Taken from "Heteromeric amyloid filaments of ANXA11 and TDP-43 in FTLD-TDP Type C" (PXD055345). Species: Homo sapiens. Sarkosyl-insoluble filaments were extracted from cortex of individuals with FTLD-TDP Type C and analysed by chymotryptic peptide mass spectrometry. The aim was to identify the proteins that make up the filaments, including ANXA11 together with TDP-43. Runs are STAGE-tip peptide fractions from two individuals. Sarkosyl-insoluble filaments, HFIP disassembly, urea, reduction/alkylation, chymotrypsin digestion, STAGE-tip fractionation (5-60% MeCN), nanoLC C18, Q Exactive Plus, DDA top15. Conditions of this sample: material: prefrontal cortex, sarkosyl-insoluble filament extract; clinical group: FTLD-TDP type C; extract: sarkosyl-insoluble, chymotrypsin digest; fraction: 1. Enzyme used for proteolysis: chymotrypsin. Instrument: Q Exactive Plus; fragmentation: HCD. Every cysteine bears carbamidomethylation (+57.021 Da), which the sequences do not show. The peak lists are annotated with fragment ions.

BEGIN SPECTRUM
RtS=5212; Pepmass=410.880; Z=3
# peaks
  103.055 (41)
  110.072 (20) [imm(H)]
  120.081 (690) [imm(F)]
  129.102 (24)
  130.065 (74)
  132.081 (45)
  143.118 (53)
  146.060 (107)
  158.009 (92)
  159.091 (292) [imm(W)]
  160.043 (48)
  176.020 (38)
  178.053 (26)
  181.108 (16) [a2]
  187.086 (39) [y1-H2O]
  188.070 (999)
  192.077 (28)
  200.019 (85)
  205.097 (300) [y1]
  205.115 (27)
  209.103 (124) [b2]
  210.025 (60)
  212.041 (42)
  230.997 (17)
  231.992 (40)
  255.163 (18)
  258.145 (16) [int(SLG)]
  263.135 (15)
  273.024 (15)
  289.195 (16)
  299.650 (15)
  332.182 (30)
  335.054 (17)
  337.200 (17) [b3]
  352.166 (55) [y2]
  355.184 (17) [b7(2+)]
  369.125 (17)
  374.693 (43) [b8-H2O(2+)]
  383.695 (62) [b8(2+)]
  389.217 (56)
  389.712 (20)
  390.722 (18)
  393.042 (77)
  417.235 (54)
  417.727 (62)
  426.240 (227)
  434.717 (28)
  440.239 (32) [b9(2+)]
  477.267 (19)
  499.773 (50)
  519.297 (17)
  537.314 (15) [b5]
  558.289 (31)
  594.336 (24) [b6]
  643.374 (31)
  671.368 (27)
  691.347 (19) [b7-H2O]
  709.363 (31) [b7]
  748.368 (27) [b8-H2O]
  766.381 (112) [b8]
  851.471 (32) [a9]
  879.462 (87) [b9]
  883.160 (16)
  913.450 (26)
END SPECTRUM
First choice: AHKSLGDGIFW (99%)
Chemical formula: C58H83N15O15; Monoisotopic mass: 1229.6193 Da; Explained intensity: 43%; Bond coverage: 8 of 10; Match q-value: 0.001; Source protein: Acyl-coenzyme A thioesterase MBLAC2 (MBLAC2, Q68D91); Precursor neutral mass: 1229.618 Da; Residues whose order the peaks leave open: A1-H2, S4-L5